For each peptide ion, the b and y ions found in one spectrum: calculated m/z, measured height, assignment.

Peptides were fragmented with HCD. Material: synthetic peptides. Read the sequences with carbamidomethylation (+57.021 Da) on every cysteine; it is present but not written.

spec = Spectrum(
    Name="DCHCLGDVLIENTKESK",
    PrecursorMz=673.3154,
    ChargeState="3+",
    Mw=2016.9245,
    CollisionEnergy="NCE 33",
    masses=np.array([1332.701,1312.566,1183.523,1160.652,1070.439,1061.584,957.355,948.500,892.901,871.941,858.287,835.416,803.411,743.260,723.396,706.373,686.238,666.854,592.330,580.830,573.154,535.723,531.295,491.282,479.181,474.753,429.647,418.211,413.124,372.134,363.187,353.690,343.623,296.669,276.065,234.145,147.113]),
    heights=np.array([3,1,5,2,43,19,100,72,2,5,100,96,5,20,2,43,20,2,17,3,23,8,7,15,18,19,25,7,16,2,13,4,1,1,3,28,9]),
    label=["y12","b11","b10","y10","b9","y9","b8","y8","b15(2+)","y15(2+)","b7","y7","y14(2+)","b6","y13(2+)","y6","b5","y12(2+)","y5","y10(2+)","b4","b9(2+)","y9(2+)","y4","b8(2+)","y8(2+)","b7(2+)","y7(2+)","b3","b6(2+)","y3","y6(2+)","b5(2+)","y5(2+)","b2","y2","y1"]
)

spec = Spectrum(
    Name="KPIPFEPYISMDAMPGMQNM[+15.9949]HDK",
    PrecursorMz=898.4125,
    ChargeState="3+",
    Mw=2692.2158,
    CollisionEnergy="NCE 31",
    masses=np.array([1620.780,1489.740,1418.702,1390.555,1204.491,1172.635,1085.603,1073.450,976.398,972.519,919.376,788.336,745.373,712.403,709.855,660.277,602.749,586.821,583.360,546.234,543.305,537.229,486.763,460.192,405.231,399.199,339.239,262.140,226.155,147.113]),
    heights=np.array([11,17,5,4,7,15,33,100,13,26,6,7,8,20,22,4,7,8,3,3,10,68,2,2,4,6,26,4,8,10]),
    label=["b14","b13","b12","y12","y10","b10","b9","y9","y8","b8","y7","y6","b13(2+)","b6","b12(2+)","y5","y10(2+)","b10(2+)","b5","y4","b9(2+)","y9(2+)","b8(2+)","y7(2+)","b7(2+)","y3","b3","y2","b2","y1"]
)

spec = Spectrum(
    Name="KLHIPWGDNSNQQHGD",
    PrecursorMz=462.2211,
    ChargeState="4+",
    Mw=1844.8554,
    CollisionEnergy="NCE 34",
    masses=np.array([947.510,832.483,775.461,698.285,631.817,584.242,574.796,531.280,492.329,474.259,456.184,416.745,388.234,379.245,328.125,295.195,292.625,246.668,242.186,191.066,190.126,134.045,127.087]),
    heights=np.array([10,5,7,13,2,17,8,29,100,58,72,27,24,82,72,5,5,4,12,10,3,29,1]),
    label=["b8","b7","b6","y6","b11(2+)","y5","b10(2+)","b9(2+)","b4","b8(2+)","y4","b7(2+)","b6(2+)","b3","y3","b5(2+)","y5(2+)","b4(2+)","b2","y2","b3(2+)","y1","b3(3+)"]
)

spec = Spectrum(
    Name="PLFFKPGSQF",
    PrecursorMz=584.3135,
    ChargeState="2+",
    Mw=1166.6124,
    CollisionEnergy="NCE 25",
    masses=np.array([1070.567,1002.541,957.483,874.482,810.414,787.450,730.429,663.346,633.376,535.787,535.251,505.281,501.774,479.245,437.745,381.177,358.213,294.145,211.144,166.086]),
    heights=np.array([19,3,98,3,33,1,1,16,6,2,44,7,14,4,1,1,26,3,100,8]),
    label=["y9","b9","y8","b8","y7","b7","b6","y6","b5","y9(2+)","y5","b4","b9(2+)","y8(2+)","b8(2+)","y3","b3","y2","b2","y1"]
)

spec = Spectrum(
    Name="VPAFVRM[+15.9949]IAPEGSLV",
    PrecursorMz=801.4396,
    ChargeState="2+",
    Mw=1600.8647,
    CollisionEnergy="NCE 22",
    masses=np.array([1405.751,1371.709,1334.714,1284.677,1227.655,1187.645,1088.577,1001.560,932.476,930.523,817.439,785.440,751.905,742.900,703.379,686.358,672.356,670.404,667.860,642.842,614.331,601.319,549.810,514.302,504.266,501.284,465.765,415.234,375.224,318.202,268.166,231.170,197.128,118.086]),
    heights=np.array([3,6,2,3,7,2,5,84,1,18,1,1,17,59,1,57,25,3,1,12,12,100,2,5,1,2,1,5,5,2,4,11,5,1]),
    label=["y13","b13","y12","b12","b11","y11","y10","b9","y9","b8","b7","y8","y14(2+)","b14(2+)","y13(2+)","b13(2+)","y7","b6","y12(2+)","b12(2+)","b11(2+)","y6","b10(2+)","b5","y5","b9(2+)","b8(2+)","b4","y4","y3","b3","y2","b2","y1"]
)

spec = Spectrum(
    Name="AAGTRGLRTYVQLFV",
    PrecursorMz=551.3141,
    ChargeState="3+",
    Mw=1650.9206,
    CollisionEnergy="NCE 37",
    masses=np.array([768.429,767.928,694.394,637.852,573.823,524.288,442.757,392.233,265.155,143.081,118.086]),
    heights=np.array([5,6,31,100,28,7,2,2,14,1,13]),
    label=["y6","b14(2+)","b13(2+)","b12(2+)","b11(2+)","b10(2+)","b9(2+)","b8(2+)","y2","b2","y1"]
)

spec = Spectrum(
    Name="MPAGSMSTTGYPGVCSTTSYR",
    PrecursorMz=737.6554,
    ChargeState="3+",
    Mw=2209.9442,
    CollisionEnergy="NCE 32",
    masses=np.array([1337.586,1127.515,1084.444,1030.462,973.441,921.380,874.372,714.342,627.310,575.232,564.261,526.262,444.191,425.214,175.119]),
    heights=np.array([16,68,16,44,17,19,92,46,17,15,100,11,15,10,28]),
    label=["b14","y10","b11","y9","y8","b10","y7","y6","y5","b6","y10(2+)","y4","b5","y3","y1"]
)

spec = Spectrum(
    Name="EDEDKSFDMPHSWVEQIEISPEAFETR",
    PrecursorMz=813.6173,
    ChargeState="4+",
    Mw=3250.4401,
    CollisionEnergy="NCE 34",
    masses=np.array([1703.701,1418.553,1331.521,1178.569,1101.968,1097.409,1049.526,1037.447,980.905,966.369,936.442,916.875,852.354,849.410,802.820,752.357,709.780,704.273,666.264,623.315,617.241,611.586,552.278,489.146,468.725,425.209,405.209,374.119,312.161,276.167,245.077,175.119]),
    heights=np.array([2,2,2,8,7,4,24,8,29,8,55,23,18,100,6,21,6,4,3,38,3,1,16,4,13,62,6,3,8,21,6,10]),
    label=["b14","b12","b11","y10","b18(2+)","b9","y9","b17(2+)","b16(2+)","b8","y8","b15(2+)","b14(2+)","y7","b13(2+)","y6","b12(2+)","b6","b11(2+)","y5","b5","b15(3+)","y4","b4","y8(2+)","y7(2+)","y3","b3","y5(2+)","y2","b2","y1"]
)

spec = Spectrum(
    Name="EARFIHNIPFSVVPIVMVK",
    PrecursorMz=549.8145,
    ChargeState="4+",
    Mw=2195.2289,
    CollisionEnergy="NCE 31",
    masses=np.array([981.526,868.442,785.495,755.912,754.399,706.378,686.427,656.844,617.341,613.327,589.374,539.793,491.267,486.302,476.290,434.725,393.251,377.703,377.222,360.198,343.717,246.181,147.113]),
    heights=np.array([52,8,5,4,5,9,100,25,5,19,10,8,54,1,19,34,3,2,11,4,41,5,13]),
    label=["b8","b7","y7","b13(2+)","b6","b12(2+)","y6","b11(2+)","b5","b10(2+)","y5","b9(2+)","b8(2+)","y9(2+)","y4","b7(2+)","y7(2+)","b6(2+)","y3","b9(3+)","y6(2+)","y2","y1"]
)